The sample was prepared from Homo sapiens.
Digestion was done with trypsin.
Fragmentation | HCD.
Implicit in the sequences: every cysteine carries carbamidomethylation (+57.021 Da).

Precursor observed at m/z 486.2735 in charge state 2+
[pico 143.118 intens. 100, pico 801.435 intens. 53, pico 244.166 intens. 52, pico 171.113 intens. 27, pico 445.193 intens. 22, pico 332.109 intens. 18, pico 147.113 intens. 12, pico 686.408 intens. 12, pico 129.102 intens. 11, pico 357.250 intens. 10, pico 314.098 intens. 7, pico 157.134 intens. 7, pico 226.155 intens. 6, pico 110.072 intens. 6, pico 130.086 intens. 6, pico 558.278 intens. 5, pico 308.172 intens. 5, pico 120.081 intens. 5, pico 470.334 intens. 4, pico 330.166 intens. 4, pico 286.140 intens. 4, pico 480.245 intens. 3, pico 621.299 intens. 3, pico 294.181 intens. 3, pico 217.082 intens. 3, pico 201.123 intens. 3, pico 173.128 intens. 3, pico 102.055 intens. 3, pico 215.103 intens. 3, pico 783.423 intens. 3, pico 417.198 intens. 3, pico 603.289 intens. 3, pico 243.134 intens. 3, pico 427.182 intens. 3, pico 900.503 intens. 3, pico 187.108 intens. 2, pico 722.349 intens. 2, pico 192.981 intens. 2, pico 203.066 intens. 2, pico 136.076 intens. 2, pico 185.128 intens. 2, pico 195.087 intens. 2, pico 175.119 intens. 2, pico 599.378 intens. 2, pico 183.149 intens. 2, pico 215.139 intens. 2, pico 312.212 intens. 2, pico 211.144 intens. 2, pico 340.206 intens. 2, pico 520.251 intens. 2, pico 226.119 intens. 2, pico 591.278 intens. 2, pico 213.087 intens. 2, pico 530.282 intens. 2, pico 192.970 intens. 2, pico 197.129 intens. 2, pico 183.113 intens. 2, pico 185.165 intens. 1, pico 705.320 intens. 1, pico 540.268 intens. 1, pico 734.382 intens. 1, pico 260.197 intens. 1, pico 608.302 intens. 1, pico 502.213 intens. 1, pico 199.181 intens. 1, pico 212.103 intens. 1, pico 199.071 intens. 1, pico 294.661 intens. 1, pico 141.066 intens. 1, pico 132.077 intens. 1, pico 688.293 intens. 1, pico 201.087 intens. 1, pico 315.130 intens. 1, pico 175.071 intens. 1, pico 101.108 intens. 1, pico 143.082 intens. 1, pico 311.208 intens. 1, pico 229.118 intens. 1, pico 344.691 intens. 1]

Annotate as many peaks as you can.
147.113  y1 +K
244.166  y2 +P
357.250  y3 +L
470.334  y4 +I
599.378  y5 +Q(deam)
686.408  y6 +S
801.435  y7 +D
900.503  y8 +V
171.113  b2 +AV
286.140  b3 +D
502.213  b5 +SQ(deam)
129.102  y1-H2O
130.086  y1-NH3
226.155  y2-H2O
783.423  y7-H2O
143.118  a2
175.071  int(DS-CO)
183.149  int(LP-CO)
187.108  int(VD-CO)
199.071  int(SQ(deam)-H2O)
203.066  int(DS)
211.144  int(LP)
215.103  int(VD)
215.139  int(Q(deam)I-CO)
217.082  int(SQ(deam))
243.134  int(Q(deam)I)
314.098  int(DSQ(deam)-H2O)
330.166  int(SQ(deam)I)
332.109  int(DSQ(deam))
445.193  int(DSQ(deam)I)
101.108  Imm-K

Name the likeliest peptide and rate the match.
AVDSQ(deam)ILPK
Match confidence: 99%

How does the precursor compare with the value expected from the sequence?
theoretical_mz=486.2740; error=-1.1 ppm.

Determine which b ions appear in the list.
b2, b3 and b5.

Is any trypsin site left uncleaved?
Missed sites: 0.

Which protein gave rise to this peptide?
Large ribosomal subunit protein eL6 (RPL6, Q02878), residues 252 to 260.